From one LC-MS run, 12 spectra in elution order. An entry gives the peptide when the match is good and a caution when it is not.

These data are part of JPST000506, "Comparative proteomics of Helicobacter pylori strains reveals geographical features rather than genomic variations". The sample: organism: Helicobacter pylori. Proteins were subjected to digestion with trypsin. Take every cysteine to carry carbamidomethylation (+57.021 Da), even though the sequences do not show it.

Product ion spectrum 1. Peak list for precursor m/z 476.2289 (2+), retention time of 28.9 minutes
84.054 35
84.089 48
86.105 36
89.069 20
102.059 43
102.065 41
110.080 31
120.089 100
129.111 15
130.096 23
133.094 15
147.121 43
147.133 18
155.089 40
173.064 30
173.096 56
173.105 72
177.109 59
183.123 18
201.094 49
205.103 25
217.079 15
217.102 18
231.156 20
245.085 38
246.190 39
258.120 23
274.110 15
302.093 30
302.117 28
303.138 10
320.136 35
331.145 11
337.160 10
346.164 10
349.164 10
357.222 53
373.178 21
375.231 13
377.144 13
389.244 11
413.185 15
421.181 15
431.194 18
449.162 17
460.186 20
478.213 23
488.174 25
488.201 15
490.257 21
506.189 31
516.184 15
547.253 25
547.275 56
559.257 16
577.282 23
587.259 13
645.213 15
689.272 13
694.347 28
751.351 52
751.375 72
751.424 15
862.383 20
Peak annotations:
375.23  y3 +EVK
490.26  y4 +D
547.28  y5 +G
694.35  y6 +F
751.35  y7 +G
357.22  y3-H2O
862.38  y8-H2O
173.10  a2
Proposed sequence: AEGFGDEVK
Conf.: 0.90
Modifications: none | Precursor mass error: +9.2 ppm | Backbone bonds with an ion: 5 of 8 | Taxon: Helicobacter pylori | Neutral mass: 950.443 Da | Stretches of unproven order: A1-E2, E7-K9

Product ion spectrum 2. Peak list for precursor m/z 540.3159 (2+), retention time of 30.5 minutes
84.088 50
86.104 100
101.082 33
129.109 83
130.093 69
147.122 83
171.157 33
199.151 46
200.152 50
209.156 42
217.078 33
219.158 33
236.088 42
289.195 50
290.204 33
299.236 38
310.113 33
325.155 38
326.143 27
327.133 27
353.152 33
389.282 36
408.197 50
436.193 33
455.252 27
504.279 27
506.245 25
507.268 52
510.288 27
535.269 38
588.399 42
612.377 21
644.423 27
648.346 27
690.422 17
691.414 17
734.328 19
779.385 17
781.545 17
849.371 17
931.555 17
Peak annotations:
644.42  y6
436.19  b4
535.27  b5 +V
648.35  b6 +L
408.20  a4
507.27  a5
Proposed sequence: SPNHVLATIK
Conf.: 0.90
Modifications: none | Precursor mass error: +3.5 ppm | Backbone bonds with an ion: 3 of 9 | Neutral mass: 1078.617 Da | Stretches of unproven order: S1-H4, A7-K10

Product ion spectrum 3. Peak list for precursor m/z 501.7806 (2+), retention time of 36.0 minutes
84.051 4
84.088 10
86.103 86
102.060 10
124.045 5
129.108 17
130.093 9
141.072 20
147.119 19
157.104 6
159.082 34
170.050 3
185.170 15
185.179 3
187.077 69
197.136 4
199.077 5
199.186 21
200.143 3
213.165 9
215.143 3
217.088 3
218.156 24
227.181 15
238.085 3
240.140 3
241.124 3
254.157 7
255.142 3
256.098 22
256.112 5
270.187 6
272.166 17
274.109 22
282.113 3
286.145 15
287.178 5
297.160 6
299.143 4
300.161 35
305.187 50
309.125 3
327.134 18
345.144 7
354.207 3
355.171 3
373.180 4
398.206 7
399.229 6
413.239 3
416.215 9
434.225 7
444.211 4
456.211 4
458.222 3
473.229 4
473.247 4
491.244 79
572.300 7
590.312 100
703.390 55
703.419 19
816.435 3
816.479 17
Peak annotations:
305.19  y3 +SAK
434.23  y4 +E
491.24  y5 +G
590.31  y6 +V
703.39  y7 +L
816.48  y8 +I
300.16  b3 +GEI
413.24  b4 +L
416.22  y4-H2O
473.23  y5-H2O
572.30  y6-H2O
272.17  a3
Proposed sequence: GEILVGESAK
Conf.: 0.99
Modifications: none | Precursor mass error: +7.3 ppm | Backbone bonds with an ion: 6 of 9 | Taxon: Helicobacter pylori | Neutral mass: 1001.547 Da | Stretches of unproven order: G1-E2, S8-K10

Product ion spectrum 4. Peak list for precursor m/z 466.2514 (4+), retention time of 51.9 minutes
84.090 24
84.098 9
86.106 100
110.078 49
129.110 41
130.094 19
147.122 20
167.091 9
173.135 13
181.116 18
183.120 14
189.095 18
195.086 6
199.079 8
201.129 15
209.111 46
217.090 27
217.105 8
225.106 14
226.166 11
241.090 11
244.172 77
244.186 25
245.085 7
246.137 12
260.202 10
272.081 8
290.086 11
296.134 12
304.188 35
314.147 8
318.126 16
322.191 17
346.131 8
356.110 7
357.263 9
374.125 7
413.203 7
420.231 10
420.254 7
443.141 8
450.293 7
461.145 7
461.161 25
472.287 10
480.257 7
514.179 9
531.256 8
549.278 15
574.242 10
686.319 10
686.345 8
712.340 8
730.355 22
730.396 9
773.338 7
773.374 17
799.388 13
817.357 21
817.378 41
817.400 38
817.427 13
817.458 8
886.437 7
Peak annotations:
260.20  y2 +LK
420.23  y3 +C
549.28  y4 +E
686.32  y5 +H
773.37  y6 +S
886.44  y7 +I
322.19  b3 +HAL
450.29  b4 +K
183.12  b5+++ +P
531.26  y4-H2O
480.26  b9-NH3++
Proposed sequence: HALKPSEVNISHECLK
Conf.: 0.90
Modifications: only the fixed ones | Precursor mass error: +13.3 ppm | Backbone bonds with an ion: 9 of 15 | Taxon: Helicobacter pylori | Neutral mass: 1860.976 Da | Stretches of unproven order: H1-L3, S6-N9, L15-K16

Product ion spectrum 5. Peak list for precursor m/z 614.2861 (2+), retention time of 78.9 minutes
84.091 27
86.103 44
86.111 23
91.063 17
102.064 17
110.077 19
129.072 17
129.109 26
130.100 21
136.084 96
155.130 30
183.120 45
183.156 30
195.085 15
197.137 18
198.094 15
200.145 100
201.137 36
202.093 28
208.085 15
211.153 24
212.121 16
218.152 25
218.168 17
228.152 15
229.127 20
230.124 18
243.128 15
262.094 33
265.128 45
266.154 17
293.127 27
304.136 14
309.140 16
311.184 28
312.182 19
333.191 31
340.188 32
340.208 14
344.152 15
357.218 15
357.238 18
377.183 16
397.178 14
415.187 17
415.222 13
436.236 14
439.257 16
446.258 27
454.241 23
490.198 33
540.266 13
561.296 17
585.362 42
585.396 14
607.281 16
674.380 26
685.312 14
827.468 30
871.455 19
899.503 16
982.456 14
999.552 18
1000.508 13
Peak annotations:
218.15  y2 +AK
446.26  y4 +LD
561.30  y5 +D
674.38  y6 +L
871.46  y8-CH4SO
Proposed sequence: YENM(+15.99)LDLDAK
Conf.: 0.90
Modifications: oxidation on M4 | Precursor mass error: +7.1 ppm | Backbone bonds with an ion: 4 of 9 | Neutral mass: 1226.558 Da | Stretches of unproven order: Y1-M4, L7-D8, A9-K10

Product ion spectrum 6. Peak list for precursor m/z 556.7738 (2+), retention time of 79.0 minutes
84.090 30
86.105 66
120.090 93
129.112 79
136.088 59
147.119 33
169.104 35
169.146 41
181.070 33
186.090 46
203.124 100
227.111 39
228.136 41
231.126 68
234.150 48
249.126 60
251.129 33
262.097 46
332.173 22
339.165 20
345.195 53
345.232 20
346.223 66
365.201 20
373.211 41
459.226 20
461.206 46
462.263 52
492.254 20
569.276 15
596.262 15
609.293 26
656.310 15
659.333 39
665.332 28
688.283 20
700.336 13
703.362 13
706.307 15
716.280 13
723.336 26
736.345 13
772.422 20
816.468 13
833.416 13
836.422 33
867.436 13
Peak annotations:
462.26  y4
609.29  y5 +M(+15.99)
723.34  y6 +N
836.42  y7 +L
492.25  y8++ +F
706.31  y6-NH3
772.42  y7-CH4SO
249.13  a2
Proposed sequence: EFLNM(+15.99)VESK
Conf.: 0.90
Modifications: oxidation on M5 | Precursor mass error: +10.0 ppm | Backbone bonds with an ion: 5 of 8 | Taxon: Helicobacter pylori | Neutral mass: 1111.533 Da | Stretches of unproven order: V6-K9

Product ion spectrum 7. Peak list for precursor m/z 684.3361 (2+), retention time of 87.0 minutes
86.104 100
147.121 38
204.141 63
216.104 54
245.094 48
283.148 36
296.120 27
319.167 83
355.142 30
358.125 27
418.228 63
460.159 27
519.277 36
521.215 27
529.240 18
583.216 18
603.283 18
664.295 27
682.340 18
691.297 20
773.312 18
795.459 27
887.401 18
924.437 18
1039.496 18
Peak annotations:
319.17  y3 +DGK
418.23  y4 +V
519.28  y5 +T
682.34  y6 +Y
1039.50  y9 +DEI
Proposed sequence: ISQDEIYTVDGK
Conf.: 0.90
Modifications: none | Precursor mass error: -2.9 ppm | Backbone bonds with an ion: 5 of 11 | Taxon: Helicobacter pylori | Neutral mass: 1366.658 Da | Stretches of unproven order: I1-Q3, D4-I6, D10-K12

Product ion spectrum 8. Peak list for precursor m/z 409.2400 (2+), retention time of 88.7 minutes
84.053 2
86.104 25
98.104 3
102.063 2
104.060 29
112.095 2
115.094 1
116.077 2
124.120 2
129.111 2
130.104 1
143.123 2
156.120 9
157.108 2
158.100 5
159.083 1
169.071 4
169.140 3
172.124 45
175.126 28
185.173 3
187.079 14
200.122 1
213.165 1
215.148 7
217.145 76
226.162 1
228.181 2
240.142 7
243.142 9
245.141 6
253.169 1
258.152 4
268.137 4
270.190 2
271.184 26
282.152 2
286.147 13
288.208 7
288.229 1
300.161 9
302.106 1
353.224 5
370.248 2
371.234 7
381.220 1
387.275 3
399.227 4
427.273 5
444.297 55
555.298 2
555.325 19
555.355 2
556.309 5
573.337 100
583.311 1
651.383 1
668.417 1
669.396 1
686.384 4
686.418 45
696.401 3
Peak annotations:
288.21  y2 +IR
387.28  y3 +V
444.30  y4 +G
573.34  y5 +E
686.42  y6 +L
271.18  y2-NH3
370.25  y3-NH3
427.27  y4-NH3
555.33  y5-H2O
556.31  y5-NH3
668.42  y6-H2O
669.40  y6-NH3
399.23  int. LEGV
Proposed sequence: MLEGVIR
Conf.: 0.99
Modifications: none | Precursor mass error: +15.5 ppm | Backbone bonds with an ion: 5 of 6 | Taxon: Helicobacter pylori | Neutral mass: 816.465 Da | Stretches of unproven order: I6-R7

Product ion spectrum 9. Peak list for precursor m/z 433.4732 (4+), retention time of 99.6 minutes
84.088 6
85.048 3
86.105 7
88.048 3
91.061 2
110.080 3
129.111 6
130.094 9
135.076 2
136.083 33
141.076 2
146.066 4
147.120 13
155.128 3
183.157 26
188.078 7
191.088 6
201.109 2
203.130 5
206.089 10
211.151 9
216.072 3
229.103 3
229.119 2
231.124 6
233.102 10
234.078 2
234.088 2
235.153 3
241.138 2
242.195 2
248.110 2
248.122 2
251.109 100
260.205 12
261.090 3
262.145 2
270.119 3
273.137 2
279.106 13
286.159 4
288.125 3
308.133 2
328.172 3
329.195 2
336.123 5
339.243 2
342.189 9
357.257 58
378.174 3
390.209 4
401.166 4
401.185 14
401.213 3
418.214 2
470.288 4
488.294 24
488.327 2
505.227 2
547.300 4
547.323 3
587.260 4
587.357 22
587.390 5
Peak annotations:
505.23  y5
336.12  b3 +DGY
Proposed sequence: DGYIVTNNHVIDGADK
Conf.: 0.60
Neutral mass: 1729.864 Da

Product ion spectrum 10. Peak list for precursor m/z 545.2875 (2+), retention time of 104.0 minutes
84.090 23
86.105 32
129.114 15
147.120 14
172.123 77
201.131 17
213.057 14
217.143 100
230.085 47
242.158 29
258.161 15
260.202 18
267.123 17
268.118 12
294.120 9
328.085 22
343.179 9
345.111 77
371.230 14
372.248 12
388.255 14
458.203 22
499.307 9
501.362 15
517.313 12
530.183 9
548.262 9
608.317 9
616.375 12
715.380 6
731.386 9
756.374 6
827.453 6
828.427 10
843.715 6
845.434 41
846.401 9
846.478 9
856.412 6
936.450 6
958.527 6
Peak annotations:
260.20  y2 +LK
388.26  y3 +Q
616.38  y5 +DI
731.39  y6 +D
845.43  y7 +N
958.53  y8 +I
371.23  y3-NH3
Proposed sequence: MINDDIQLK
Conf.: 0.90
Modifications: none | Precursor mass error: +6.3 ppm | Backbone bonds with an ion: 6 of 8 | Neutral mass: 1088.560 Da | Stretches of unproven order: D5-I6, L8-K9

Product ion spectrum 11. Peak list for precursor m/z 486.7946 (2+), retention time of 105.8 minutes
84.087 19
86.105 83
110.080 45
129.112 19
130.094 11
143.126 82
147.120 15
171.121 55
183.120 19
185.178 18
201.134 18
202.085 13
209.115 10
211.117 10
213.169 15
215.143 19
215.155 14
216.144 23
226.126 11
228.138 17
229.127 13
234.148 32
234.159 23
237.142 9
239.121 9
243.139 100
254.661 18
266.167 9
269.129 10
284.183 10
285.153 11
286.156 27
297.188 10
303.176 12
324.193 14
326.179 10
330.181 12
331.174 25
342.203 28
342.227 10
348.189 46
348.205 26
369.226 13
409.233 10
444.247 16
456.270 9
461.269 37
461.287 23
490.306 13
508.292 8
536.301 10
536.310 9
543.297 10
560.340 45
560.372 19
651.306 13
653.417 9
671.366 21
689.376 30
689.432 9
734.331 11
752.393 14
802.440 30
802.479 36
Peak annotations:
234.15  y2 +SK
348.19  y3 +N
461.27  y4 +L
560.34  y5 +V
689.38  y6 +E
802.48  y7 +L
330.18  y3-H2O
444.25  y4-NH3
671.37  y6-H2O
Proposed sequence: AVLEVLNSK
Conf.: 0.99
Modifications: none | Precursor mass error: +9.8 ppm | Backbone bonds with an ion: 6 of 8 | Taxon: Helicobacter pylori | Neutral mass: 971.575 Da | Stretches of unproven order: A1-V2, S8-K9

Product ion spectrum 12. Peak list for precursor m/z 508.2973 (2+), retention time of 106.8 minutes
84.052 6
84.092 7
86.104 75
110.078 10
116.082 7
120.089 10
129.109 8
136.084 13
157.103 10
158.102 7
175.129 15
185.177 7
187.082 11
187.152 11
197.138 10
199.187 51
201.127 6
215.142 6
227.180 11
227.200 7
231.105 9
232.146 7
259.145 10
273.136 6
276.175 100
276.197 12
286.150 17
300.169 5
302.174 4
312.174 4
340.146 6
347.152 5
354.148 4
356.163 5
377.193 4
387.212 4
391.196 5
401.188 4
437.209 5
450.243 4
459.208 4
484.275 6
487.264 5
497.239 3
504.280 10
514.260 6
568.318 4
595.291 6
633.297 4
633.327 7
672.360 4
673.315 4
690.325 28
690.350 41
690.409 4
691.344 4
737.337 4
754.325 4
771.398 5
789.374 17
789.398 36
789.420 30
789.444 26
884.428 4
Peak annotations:
391.20  y3 +DTR
504.28  y4 +I
633.33  y5 +E
690.35  y6 +G
789.42  y7 +V
227.18  b2 +LI
259.15  y2-NH3
673.32  y6-NH3
Proposed sequence: LIVGEIDTR
Conf.: 0.90
Modifications: none | Precursor mass error: +8.9 ppm | Backbone bonds with an ion: 5 of 8 | Neutral mass: 1014.580 Da | Stretches of unproven order: D7-R9